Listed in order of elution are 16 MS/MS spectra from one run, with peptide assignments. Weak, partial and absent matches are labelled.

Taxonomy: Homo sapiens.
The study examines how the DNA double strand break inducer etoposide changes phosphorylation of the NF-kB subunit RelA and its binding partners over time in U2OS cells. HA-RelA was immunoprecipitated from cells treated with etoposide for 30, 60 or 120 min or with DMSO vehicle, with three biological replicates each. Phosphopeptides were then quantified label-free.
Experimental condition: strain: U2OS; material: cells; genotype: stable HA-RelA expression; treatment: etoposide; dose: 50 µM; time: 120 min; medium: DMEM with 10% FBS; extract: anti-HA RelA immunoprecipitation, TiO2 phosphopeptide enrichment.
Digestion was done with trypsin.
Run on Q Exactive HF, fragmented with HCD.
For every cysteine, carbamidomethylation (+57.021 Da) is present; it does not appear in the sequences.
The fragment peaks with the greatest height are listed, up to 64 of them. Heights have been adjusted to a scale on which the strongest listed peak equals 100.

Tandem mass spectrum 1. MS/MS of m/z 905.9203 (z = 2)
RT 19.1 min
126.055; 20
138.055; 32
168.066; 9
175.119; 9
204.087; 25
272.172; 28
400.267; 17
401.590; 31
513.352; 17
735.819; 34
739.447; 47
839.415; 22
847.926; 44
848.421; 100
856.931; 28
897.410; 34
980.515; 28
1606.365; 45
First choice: QQSSSSKGDS(+79.97)PELKPR [0.85]
Elemental formula: C70H120N23O31P
Share of listed intensity explained: 36%
Taxon: Homo sapiens
Precursor neutral mass: 1809.826 Da
Identified fragments:
* 175.119 = y1
* 272.172 = y2
* 400.267 = y3
* 513.352 = y4
* 739.447 = y6
* 856.931 = prec-H3PO4²⁺
* 897.410 = prec-NH3²⁺
* 980.515 = y9-H3PO4

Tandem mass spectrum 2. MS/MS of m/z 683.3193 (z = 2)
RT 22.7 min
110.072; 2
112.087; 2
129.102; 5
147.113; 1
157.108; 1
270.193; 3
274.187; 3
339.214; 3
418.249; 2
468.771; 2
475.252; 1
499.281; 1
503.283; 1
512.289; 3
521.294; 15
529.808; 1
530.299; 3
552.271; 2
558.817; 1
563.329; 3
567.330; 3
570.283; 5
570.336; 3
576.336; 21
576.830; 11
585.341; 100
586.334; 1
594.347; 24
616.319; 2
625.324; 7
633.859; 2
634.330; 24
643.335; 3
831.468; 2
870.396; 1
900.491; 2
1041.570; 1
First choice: RLS(+79.97)SLRASTS(+79.97)K [0.45] / RLS(+79.97)SLRAS(+79.97)TSK [0.25] / RLS(+79.97)SLRAST(+79.97)SK [0.10] / RLS(+79.97)S(+79.97)LRASTSK [0.05]
Taxon: Homo sapiens
Precursor neutral mass: 1364.624 Da
Identified fragments (first sequence):
* 112.087 = immonium R-NH3
* 129.102 = y1-H2O
* 147.113 = y1
* 270.193 = b2
* 339.214 = b3-H3PO4
* 475.252 = y5-H3PO4
* 634.330 = prec-H3PO4²⁺
* 831.468 = y8-H3PO4

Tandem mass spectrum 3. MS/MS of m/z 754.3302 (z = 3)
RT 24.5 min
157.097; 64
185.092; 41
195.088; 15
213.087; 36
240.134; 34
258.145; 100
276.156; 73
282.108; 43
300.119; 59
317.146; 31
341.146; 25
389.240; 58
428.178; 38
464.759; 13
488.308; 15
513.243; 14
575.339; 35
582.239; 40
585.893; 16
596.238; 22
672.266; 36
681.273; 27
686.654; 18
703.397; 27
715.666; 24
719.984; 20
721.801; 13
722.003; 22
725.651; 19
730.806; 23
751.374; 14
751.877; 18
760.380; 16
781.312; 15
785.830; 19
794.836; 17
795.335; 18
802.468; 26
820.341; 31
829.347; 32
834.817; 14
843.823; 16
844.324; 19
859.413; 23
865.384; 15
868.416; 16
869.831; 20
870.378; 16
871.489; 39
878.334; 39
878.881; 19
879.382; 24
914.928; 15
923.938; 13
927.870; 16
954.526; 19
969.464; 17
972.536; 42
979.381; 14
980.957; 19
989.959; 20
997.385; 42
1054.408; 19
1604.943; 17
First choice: SPDQSEHTDGHTS(+79.97)VQSVIEK [0.98]
Elemental formula: C89H142N27O40P
Share of listed intensity explained: 64%
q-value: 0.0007
Taxon: Homo sapiens
Precursor neutral mass: 2259.969 Da
Identified fragments:
* 157.097 = a2
* 185.092 = b2
* 195.088 = int. GH
* 213.087 = int. PD
* 258.145 = y2-H2O
* 276.156 = y2
* 282.108 = b3-H2O
* 300.119 = b3
* 341.146 = int. PDQ
* 389.240 = y3
* 428.178 = b4
* 488.308 = y4
* 575.339 = y5
* 596.238 = b11²⁺
* 681.273 = b13-H3PO4²⁺
* 703.397 = y6
* 730.806 = b14-H3PO4²⁺
* 760.380 = y14-H3PO4²⁺
* 781.312 = b7
* 794.836 = b15-H3PO4²⁺
* 795.335 = b15-H3PO4²⁺ M+1
* 802.468 = y7
* 834.817 = b15-H2O²⁺
* 843.823 = b15²⁺
* 844.324 = b15²⁺ M+1
* 868.416 = y16-H3PO4²⁺
* 871.489 = y8-H3PO4
* 878.334 = b16-H2O²⁺
* 927.870 = b17-H2O²⁺
* 969.464 = y8
* 972.536 = y9-H3PO4
* 979.381 = b9-H2O
* 989.959 = y18-H3PO4²⁺
* 997.385 = b9
* 1054.408 = b10

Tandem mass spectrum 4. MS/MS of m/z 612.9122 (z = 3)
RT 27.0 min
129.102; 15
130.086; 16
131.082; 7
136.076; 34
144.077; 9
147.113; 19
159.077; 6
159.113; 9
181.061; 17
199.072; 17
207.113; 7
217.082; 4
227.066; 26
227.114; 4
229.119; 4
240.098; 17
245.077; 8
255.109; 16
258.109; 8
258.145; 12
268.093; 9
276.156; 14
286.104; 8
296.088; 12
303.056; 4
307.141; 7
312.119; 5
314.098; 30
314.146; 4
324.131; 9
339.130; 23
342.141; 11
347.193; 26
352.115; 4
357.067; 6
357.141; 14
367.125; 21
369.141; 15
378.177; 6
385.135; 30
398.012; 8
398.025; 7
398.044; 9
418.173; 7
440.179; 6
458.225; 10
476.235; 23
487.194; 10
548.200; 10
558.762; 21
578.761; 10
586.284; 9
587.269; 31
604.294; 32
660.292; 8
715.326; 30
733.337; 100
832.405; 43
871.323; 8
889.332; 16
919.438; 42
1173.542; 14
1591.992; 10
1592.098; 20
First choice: EDSAYGS(+79.97)QSVEQEAEK [0.90] / EDS(+79.97)AYGSQSVEQEAEK [0.10]
Elemental formula: C71H110N19O36P
Share of listed intensity explained: 64%
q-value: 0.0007
Taxon: Homo sapiens
Precursor neutral mass: 1835.715 Da
Identified fragments (first sequence):
* 129.102 = y1-H2O
* 130.086 = y1-NH3
* 131.082 = int. SA-CO
* 136.076 = immonium Y
* 147.113 = y1
* 159.077 = int. SA
* 217.082 = a2
* 227.066 = b2-H2O
* 229.119 = int. VE
* 240.098 = int. EQ-H2O
* 245.077 = b2
* 258.109 = int. EQ
* 258.145 = y2-H2O
* 276.156 = y2
* 314.098 = b3-H2O
* 347.193 = y3
* 385.135 = b4-H2O
* 458.225 = y4-H2O
* 476.235 = y4
* 548.200 = b5-H2O
* 558.762 = y10-H3PO4²⁺
* 586.284 = y5-H2O
* 587.269 = y5-NH3
* 604.294 = y5
* 715.326 = y6-H2O
* 733.337 = y6
* 832.405 = y7
* 919.438 = y8
* 1173.542 = y11-H3PO4

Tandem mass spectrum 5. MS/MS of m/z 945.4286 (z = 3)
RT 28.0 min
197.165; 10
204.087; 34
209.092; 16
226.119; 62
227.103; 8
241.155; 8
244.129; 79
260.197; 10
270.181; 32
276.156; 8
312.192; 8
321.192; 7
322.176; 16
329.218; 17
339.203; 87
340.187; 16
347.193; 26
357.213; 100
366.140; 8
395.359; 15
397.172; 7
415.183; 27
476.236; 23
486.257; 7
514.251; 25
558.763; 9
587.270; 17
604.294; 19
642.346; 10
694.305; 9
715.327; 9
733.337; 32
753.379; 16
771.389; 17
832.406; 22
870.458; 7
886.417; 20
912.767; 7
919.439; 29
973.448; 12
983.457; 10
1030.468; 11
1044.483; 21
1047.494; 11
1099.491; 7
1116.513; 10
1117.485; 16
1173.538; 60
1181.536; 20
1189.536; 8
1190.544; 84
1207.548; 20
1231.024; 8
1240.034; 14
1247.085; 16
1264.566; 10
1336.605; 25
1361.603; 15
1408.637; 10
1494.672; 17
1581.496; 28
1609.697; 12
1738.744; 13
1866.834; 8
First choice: DKLPSTEVKEDSAYGS(+79.97)QSVEQEAEK [0.99]
Elemental formula: C115H185N30O51P
Share of listed intensity explained: 72%
Taxon: Homo sapiens
Precursor neutral mass: 2833.264 Da
Identified fragments:
* 226.119 = b2-H2O
* 227.103 = b2-NH3
* 244.129 = b2
* 276.156 = y2
* 329.218 = a3
* 339.203 = b3-H2O
* 340.187 = b3-NH3
* 347.193 = y3
* 357.213 = b3
* 415.183 = int. PSTE
* 476.236 = y4
* 486.257 = int. EVKE
* 514.251 = int. PSTEV
* 558.763 = y10-H3PO4²⁺
* 587.270 = y5-NH3
* 604.294 = y5
* 642.346 = b6
* 715.327 = y6-H2O
* 733.337 = y6
* 753.379 = b7-H2O
* 771.389 = b7
* 832.406 = y7
* 870.458 = b8
* 912.767 = prec-H3PO4³⁺
* 919.439 = y8
* 983.457 = y18-H3PO4²⁺
* 1030.468 = y9-NH3
* 1047.494 = y9
* 1116.513 = y10-H3PO4
* 1173.538 = y11-H3PO4
* 1190.544 = y22-H3PO4²⁺
* 1231.024 = y22-NH3²⁺
* 1247.085 = y23-H3PO4²⁺
* 1336.605 = y12-H3PO4
* 1494.672 = y14-H3PO4
* 1609.697 = y15-H3PO4
* 1738.744 = y16-H3PO4
* 1866.834 = y17-H3PO4

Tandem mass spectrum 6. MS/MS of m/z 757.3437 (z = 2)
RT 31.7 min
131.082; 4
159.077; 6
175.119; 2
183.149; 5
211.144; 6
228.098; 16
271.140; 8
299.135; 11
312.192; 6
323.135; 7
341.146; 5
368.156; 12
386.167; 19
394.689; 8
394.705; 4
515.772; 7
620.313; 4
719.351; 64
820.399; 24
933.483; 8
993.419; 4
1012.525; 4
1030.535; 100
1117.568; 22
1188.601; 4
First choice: SAS(+79.97)ASPLTPCSVTR [0.90] / S(+79.97)ASASPLTPCSVTR [0.10]
Elemental formula: C58H101N18O25PS
Share of listed intensity explained: 86%
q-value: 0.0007
Taxon: Homo sapiens
Precursor neutral mass: 1512.673 Da
Identified fragments (first sequence):
* 131.082 = a2
* 159.077 = b2
* 175.119 = y1
* 183.149 = int. PL-CO
* 211.144 = int. PL
* 228.098 = b3-H3PO4
* 299.135 = b4-H3PO4
* 312.192 = int. PLT
* 386.167 = b5-H3PO4
* 515.772 = y9²⁺
* 719.351 = y6
* 820.399 = y7
* 933.483 = y8
* 1012.525 = y9-H2O
* 1030.535 = y9
* 1117.568 = y10
* 1188.601 = y11

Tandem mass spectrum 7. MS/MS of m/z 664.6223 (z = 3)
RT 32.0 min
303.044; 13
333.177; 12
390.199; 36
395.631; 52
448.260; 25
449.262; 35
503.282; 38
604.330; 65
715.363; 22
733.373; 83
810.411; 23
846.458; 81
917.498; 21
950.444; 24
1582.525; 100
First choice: AS(+79.97)QSRPNS(+79.97)SALETLGGEK [0.20] / AS(+79.97)QS(+79.97)RPNSSALETLGGEK [0.15] / ASQS(+79.97)RPNS(+79.97)SALETLGGEK [0.15] / AS(+79.97)QSRPNSS(+79.97)ALETLGGEK [0.10]
Precursor neutral mass: 1990.845 Da
Identified fragments (first sequence):
* 333.177 = y3
* 390.199 = y4
* 503.282 = y5
* 604.330 = y6
* 715.363 = y7-H2O
* 733.373 = y7
* 846.458 = y8
* 917.498 = y9

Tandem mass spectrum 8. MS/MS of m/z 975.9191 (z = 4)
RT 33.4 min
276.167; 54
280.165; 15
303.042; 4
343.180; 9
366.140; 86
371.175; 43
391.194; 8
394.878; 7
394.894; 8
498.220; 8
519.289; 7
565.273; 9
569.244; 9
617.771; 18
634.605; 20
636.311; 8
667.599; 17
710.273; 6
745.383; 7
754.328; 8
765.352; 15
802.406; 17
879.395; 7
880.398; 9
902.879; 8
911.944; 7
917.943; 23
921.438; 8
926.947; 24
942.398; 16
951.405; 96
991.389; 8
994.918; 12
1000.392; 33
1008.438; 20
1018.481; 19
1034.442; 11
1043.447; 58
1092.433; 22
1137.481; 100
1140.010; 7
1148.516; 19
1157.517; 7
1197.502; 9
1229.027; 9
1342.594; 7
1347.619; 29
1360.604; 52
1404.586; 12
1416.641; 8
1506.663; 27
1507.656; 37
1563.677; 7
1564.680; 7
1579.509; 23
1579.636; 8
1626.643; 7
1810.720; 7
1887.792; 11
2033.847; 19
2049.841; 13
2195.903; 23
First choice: AGADIHAENEEPLCPLPSPPTSDSDS(+79.97)DSEGPEKDTR [0.45] / AGADIHAENEEPLCPLPSPPTSDS(+79.97)DSDSEGPEKDTR [0.40] / AGADIHAENEEPLCPLPSPPTS(+79.97)DSDSDSEGPEKDTR [0.10]
Taxon: Homo sapiens
Precursor neutral mass: 3899.647 Da
Identified fragments (first sequence):
* 276.167 = y2
* 371.175 = int. PLC
* 391.194 = y3
* 498.220 = int. PPTSD
* 519.289 = y4
* 565.273 = b6
* 569.244 = b11²⁺
* 617.771 = b12²⁺
* 636.311 = b7
* 745.383 = y6
* 754.328 = b14²⁺
* 765.352 = b8
* 802.406 = y7
* 879.395 = b9
* 902.879 = y17-H3PO4²⁺
* 991.389 = y18-H2O²⁺
* 994.918 = y19-H3PO4²⁺
* 1000.392 = y18²⁺
* 1008.438 = b10
* 1018.481 = y9
* 1043.447 = y20-H3PO4²⁺
* 1092.433 = y20²⁺
* 1137.481 = b11
* 1148.516 = y22-H3PO4²⁺
* 1197.502 = y22²⁺
* 1347.619 = b13
* 1404.586 = y13-H3PO4
* 1507.656 = b14

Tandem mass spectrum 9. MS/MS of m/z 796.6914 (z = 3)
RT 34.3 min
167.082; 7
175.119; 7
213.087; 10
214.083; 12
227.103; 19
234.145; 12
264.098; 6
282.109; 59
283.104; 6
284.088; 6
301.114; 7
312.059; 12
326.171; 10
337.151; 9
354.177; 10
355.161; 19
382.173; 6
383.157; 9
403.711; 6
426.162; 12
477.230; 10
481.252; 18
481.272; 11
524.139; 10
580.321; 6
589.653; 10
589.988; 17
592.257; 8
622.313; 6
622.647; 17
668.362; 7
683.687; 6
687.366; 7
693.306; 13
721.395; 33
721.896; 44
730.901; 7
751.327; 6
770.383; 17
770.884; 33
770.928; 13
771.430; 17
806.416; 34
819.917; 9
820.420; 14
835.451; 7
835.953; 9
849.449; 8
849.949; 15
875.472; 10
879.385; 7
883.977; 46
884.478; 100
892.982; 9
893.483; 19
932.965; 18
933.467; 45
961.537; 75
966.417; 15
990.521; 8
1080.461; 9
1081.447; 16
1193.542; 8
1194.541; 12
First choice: SGS(+79.97)PDPEVPSRAS(+79.97)PPVWHAVR [0.50] / S(+79.97)GSPDPEVPSRAS(+79.97)PPVWHAVR [0.20] / SGS(+79.97)PDPEVPS(+79.97)RASPPVWHAVR [0.10] / S(+79.97)GSPDPEVPS(+79.97)RASPPVWHAVR [0.05]
Taxon: Homo sapiens
Precursor neutral mass: 2387.052 Da
Identified fragments (first sequence):
* 175.119 = y1
* 214.083 = b3-H3PO4
* 312.059 = b3
* 326.171 = y5-NH3²⁺
* 426.162 = b5-H3PO4
* 481.272 = y8²⁺
* 524.139 = b5
* 668.362 = y5
* 721.395 = y13-H3PO4²⁺
* 721.896 = y13-H3PO4²⁺ M+1
* 751.327 = b8-H3PO4
* 770.383 = y13²⁺
* 770.928 = y14-H3PO4²⁺
* 771.430 = y14-H3PO4²⁺ M+1
* 819.917 = y14²⁺
* 820.420 = y14²⁺ M+1
* 835.451 = y15-H3PO4²⁺
* 835.953 = y15-H3PO4²⁺ M+1
* 883.977 = y16-H3PO4²⁺
* 932.965 = y16²⁺
* 961.537 = y8

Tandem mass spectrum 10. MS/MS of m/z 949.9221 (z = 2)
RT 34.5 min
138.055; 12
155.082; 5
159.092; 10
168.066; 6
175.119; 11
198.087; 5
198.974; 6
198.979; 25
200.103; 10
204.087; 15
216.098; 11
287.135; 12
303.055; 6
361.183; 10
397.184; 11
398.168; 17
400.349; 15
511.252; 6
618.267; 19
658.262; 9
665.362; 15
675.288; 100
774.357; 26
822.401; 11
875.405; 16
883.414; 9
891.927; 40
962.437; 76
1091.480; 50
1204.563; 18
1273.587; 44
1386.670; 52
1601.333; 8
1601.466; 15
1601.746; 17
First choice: QASQLS(+79.97)LESTVGPCGER [0.99]
Elemental formula: C73H124N23O32PS
Share of listed intensity explained: 73%
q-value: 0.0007
Taxon: Homo sapiens
Precursor neutral mass: 1897.830 Da
Identified fragments:
* 155.082 = int. GP
* 175.119 = y1
* 198.087 = int. SQ-H2O
* 200.103 = b2
* 216.098 = int. SQ
* 287.135 = b3
* 361.183 = y3
* 397.184 = b4-H2O
* 398.168 = b4-NH3
* 511.252 = b5-NH3
* 618.267 = y5
* 658.262 = y6-NH3
* 675.288 = y6
* 774.357 = y7
* 875.405 = y8
* 962.437 = y9
* 1091.480 = y10
* 1204.563 = y11
* 1273.587 = y12-H3PO4
* 1386.670 = y13-H3PO4
* 1601.746 = y15-H3PO4

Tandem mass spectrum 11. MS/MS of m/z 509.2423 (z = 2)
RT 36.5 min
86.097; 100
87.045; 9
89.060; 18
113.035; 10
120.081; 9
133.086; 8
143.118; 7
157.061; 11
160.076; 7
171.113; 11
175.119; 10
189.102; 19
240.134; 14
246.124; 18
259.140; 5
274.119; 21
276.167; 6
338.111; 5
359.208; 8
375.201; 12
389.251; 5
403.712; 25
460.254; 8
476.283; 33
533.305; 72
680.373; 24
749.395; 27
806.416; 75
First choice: LGS(+79.97)FGSITR [0.99]
Elemental formula: C41H69N12O16P
Share of listed intensity explained: 78%
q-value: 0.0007
Taxon: Homo sapiens
Precursor neutral mass: 1016.470 Da
Identified fragments:
* 86.097 = immonium L/I
* 120.081 = immonium F
* 143.118 = a2
* 171.113 = b2
* 175.119 = y1
* 240.134 = b3-H3PO4
* 259.140 = y2-NH3
* 276.167 = y2
* 338.111 = b3
* 375.201 = y7-H3PO4²⁺
* 389.251 = y3
* 403.712 = y8-H3PO4²⁺
* 460.254 = prec-H3PO4²⁺
* 476.283 = y4
* 533.305 = y5
* 680.373 = y6
* 749.395 = y7-H3PO4
* 806.416 = y8-H3PO4

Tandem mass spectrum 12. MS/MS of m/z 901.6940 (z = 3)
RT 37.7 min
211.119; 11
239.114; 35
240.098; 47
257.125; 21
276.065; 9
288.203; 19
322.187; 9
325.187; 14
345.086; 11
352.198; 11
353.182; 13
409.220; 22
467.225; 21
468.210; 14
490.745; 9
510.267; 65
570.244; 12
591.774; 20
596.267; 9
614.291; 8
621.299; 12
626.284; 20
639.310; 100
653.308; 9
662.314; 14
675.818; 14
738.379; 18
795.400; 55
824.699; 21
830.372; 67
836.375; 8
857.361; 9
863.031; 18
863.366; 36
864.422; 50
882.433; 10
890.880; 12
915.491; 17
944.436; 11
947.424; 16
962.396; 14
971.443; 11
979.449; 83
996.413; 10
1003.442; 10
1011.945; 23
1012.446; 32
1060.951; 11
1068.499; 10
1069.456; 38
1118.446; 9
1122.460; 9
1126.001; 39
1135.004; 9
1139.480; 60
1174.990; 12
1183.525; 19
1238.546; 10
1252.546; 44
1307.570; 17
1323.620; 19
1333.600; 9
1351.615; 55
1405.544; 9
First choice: QQIDELRDSDS(+79.97)VCDS(+79.97)GVETSFR [0.85] / QQIDELRDS(+79.97)DSVCDS(+79.97)GVETSFR [0.15]
Elemental formula: C102H165N31O49P2S
Share of listed intensity explained: 54%
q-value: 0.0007
Taxon: Homo sapiens
Precursor neutral mass: 2702.060 Da
Identified fragments (first sequence):
* 239.114 = b2-H2O
* 240.098 = b2-NH3
* 257.125 = b2
* 276.065 = int. CD
* 322.187 = y2
* 352.198 = b3-H2O
* 353.182 = b3-NH3
* 409.220 = y3
* 467.225 = b4-H2O
* 468.210 = b4-NH3
* 490.745 = b8-H2O²⁺
* 510.267 = y4
* 570.244 = y10-H3PO4²⁺
* 591.774 = b10-H2O²⁺
* 596.267 = b5-H2O
* 621.299 = y5-H2O
* 639.310 = y5
* 738.379 = y6
* 795.400 = y7
* 864.422 = y8-H3PO4
* 962.396 = y8
* 979.449 = y9-H3PO4
* 996.413 = y17-H3PO4²⁺
* 1068.499 = b9-NH3
* 1118.446 = y19-H3PO4²⁺
* 1139.480 = y10-H3PO4
* 1174.990 = y20-H3PO4²⁺
* 1183.525 = b10-NH3
* 1238.546 = y11-H3PO4
* 1405.544 = y12-H3PO4

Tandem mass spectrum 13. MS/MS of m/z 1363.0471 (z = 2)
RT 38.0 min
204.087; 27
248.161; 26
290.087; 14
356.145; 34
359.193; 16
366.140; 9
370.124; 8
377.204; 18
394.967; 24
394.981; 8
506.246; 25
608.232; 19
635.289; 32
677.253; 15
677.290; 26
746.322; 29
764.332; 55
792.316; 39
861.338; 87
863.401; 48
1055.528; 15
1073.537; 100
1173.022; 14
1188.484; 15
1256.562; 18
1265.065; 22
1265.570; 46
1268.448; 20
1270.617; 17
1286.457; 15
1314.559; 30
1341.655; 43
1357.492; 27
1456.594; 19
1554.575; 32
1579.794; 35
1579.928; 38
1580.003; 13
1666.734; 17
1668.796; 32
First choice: (+42.01)-AAPEEHDS(+79.97)PTEAS(+79.97)QPIVEEEETK [0.99]
Elemental formula: C107H167N27O52P2
Share of listed intensity explained: 68%
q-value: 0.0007
Taxon: Homo sapiens
Precursor neutral mass: 2724.080 Da
Identified fragments:
* 248.161 = y2
* 356.145 = int. PEE
* 359.193 = y3-H2O
* 377.204 = y3
* 506.246 = y4
* 608.232 = int. PEEHD
* 635.289 = y5
* 677.290 = b6
* 746.322 = y6-H2O
* 764.332 = y6
* 792.316 = b7
* 861.338 = b8-H3PO4
* 863.401 = y7
* 1055.528 = y9-H2O
* 1073.537 = y9
* 1188.484 = b11-H3PO4
* 1268.448 = b11-H2O
* 1270.617 = y11-H3PO4
* 1286.457 = b11
* 1341.655 = y12-H3PO4
* 1357.492 = b12
* 1554.575 = b14-H3PO4
* 1668.796 = y15-H3PO4

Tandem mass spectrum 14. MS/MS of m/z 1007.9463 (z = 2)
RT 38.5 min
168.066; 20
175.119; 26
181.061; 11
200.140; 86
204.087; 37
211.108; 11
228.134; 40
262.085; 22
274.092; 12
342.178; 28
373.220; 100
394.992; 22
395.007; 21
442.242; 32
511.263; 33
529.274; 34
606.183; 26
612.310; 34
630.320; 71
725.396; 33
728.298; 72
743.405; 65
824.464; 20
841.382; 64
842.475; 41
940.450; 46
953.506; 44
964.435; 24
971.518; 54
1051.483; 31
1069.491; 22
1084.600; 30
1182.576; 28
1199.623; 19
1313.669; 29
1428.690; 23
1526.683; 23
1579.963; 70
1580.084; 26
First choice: NINM(+15.99)DNDLEVLTSS(+79.97)PTR [0.95]
Elemental formula: C78H132N23O35PS
Share of listed intensity explained: 70%
Taxon: Homo sapiens
Precursor neutral mass: 2013.878 Da
Identified fragments:
* 175.119 = y1
* 200.140 = a2
* 211.108 = b2-NH3
* 228.134 = b2
* 262.085 = int. NM(+15.99)
* 342.178 = b3
* 373.220 = y3
* 442.242 = y4-H3PO4
* 529.274 = y5-H3PO4
* 630.320 = y6-H3PO4
* 728.298 = y6
* 743.405 = y7-H3PO4
* 841.382 = y7
* 842.475 = y8-H3PO4
* 940.450 = y8
* 971.518 = y9-H3PO4
* 1051.483 = y9-H2O
* 1069.491 = y9
* 1084.600 = y10-H3PO4
* 1182.576 = y10
* 1199.623 = y11-H3PO4
* 1313.669 = y12-H3PO4
* 1428.690 = y13-H3PO4
* 1526.683 = y13

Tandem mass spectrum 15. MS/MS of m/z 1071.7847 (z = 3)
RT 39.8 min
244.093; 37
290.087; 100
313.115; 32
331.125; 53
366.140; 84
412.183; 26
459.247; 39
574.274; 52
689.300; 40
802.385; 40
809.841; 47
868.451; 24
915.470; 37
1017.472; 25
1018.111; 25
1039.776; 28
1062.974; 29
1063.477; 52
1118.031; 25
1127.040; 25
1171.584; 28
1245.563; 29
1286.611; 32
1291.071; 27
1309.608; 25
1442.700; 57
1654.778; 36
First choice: SSSSVSPSSNAPGSCS(+79.97)PDGVDQQLLDDFHR [0.75] / SSSSVSPSSNAPGS(+79.97)CSPDGVDQQLLDDFHR [0.10]
Taxon: Homo sapiens
Precursor neutral mass: 3212.332 Da
Identified fragments (first sequence):
* 244.093 = b3-H2O
* 331.125 = b4-H2O
* 459.247 = y3
* 574.274 = y4
* 689.300 = y5
* 802.385 = y6
* 915.470 = y7
* 1062.974 = y19-H3PO4²⁺
* 1063.477 = y19-H3PO4²⁺ M+1
* 1171.584 = y9
* 1286.611 = y10
* 1291.071 = y24-H3PO4²⁺
* 1442.700 = y12
* 1654.778 = y14

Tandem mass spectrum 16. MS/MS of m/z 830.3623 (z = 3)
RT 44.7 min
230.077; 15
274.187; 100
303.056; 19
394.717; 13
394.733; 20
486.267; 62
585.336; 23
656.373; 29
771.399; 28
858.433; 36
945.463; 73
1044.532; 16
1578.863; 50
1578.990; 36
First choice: GSSDAVS(+79.97)PDTFTAEVSSDAVPDVR [0.60] / GSS(+79.97)DAVSPDTFTAEVSSDAVPDVR [0.10] / GS(+79.97)SDAVSPDTFTAEVSSDAVPDVR [0.10] / GSSDAVSPDTFT(+79.97)AEVSSDAVPDVR [0.05]
Taxon: Homo sapiens
Precursor neutral mass: 2488.065 Da
Identified fragments (first sequence):
* 274.187 = y2
* 486.267 = y4
* 585.336 = y5
* 656.373 = y6
* 771.399 = y7
* 858.433 = y8
* 945.463 = y9
* 1044.532 = y10